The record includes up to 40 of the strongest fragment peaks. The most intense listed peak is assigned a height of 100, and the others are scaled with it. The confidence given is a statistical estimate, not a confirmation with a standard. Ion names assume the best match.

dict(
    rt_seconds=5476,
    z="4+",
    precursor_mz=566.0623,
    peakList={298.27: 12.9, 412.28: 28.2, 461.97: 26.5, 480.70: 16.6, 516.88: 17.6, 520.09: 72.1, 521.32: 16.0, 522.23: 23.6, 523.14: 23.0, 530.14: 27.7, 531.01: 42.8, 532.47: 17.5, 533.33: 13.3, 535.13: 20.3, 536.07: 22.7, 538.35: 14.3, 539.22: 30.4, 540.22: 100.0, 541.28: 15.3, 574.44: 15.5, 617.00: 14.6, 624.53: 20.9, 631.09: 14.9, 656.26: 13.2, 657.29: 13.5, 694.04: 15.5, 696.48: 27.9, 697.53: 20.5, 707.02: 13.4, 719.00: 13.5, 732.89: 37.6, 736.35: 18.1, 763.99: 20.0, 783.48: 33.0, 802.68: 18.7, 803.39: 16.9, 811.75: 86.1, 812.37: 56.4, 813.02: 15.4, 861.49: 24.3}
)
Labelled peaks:
- y2 +LR[Label:13C(6)15N(4)], 298.27
- y3 +N, 412.28
- y4 +Q, 540.22
- y6 +GV, 696.48
- y13 2+, 763.99
- b13 2+, 732.89
- b14 2+ +T, 783.48
- b15 2+ +G, 811.75
- b16 2+ +V, 861.49
- y4-H2O, 522.23
- y4 13C, 541.28
Potential peptides:
1. K[Label:13C(6)15N(2)]LLVGSEDYGR[Label:13C(6)15N(4)]DLTGVQNLR[Label:13C(6)15N(4)], probability 99%
PTMs: a heavy SILAC label on K1, a heavy SILAC label on R11 and a heavy SILAC label on R20
Calculated mass: 2260.2170 Da
Precursor error: +1.4 ppm
Intensity explained: 39%
Bond coverage: 7 of 19
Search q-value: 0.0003
Source protein: Spectrin alpha chain, non-erythrocytic 1 (SPTAN1, Q13813)
Residues: 1784-1803
Residues whose order the peaks leave open: K1-E7, D8-L13, L19-R20

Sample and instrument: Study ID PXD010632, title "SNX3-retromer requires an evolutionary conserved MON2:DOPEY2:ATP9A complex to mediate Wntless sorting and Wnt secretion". Organism: Homo sapiens. Recorded for this sample: strain: RPE-1; material: cell lysate; extract: GFP nanotrap immunoprecipitation; silac channels: GFP (light), GFP-SNX3 (medium), GFP-SNX12 (heavy). Digest: trypsin. Measured on LTQ Orbitrap Velos (CID). Low-resolution MS/MS; allow 0.5 m/z on fragment masses.